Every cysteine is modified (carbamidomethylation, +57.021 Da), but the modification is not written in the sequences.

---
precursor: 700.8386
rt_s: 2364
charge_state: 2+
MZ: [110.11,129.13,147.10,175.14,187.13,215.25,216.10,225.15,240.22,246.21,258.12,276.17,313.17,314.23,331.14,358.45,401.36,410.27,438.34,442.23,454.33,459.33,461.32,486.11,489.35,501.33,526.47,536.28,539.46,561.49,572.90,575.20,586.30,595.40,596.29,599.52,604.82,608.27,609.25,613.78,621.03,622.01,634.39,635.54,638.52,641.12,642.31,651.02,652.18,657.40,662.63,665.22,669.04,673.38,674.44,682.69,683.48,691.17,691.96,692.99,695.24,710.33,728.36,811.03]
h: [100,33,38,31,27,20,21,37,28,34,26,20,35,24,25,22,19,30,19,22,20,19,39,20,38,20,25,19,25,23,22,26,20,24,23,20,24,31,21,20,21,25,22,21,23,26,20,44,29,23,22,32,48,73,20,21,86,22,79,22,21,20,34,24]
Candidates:
1. HSSTISDPDTNVK (confidence 0.99)
Modified residues: none
Elemental formula: C57H93N17O24
Calculated monoisotopic mass: 1399.6579 Da
Neutral mass: 1399.663 Da
Residues the ladder does not order: H1-S2, S3-I5, S6-D7, P8-D9, T10-N11
Peak assignments: parent-H2O²⁺ at 691.96, y6 at 673.38, y4 at 461.32, y1 at 147.10, b2 at 225.15, b7 at 728.36, y2 at 246.21, y1-H2O at 129.13, b6-H2O at 595.40, b7-H2O at 710.33, y6+i at 674.44, y8²⁺ at 438.34

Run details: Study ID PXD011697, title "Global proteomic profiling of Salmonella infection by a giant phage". Source species: Salmonella phage SPN3US. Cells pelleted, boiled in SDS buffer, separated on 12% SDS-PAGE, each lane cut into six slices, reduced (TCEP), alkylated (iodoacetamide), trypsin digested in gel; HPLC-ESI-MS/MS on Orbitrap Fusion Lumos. The peptides come from proteins digested with trypsin. These spectra were measured on Orbitrap Fusion Lumos. Fragments were measured at unit resolution, so match them within 0.5 m/z.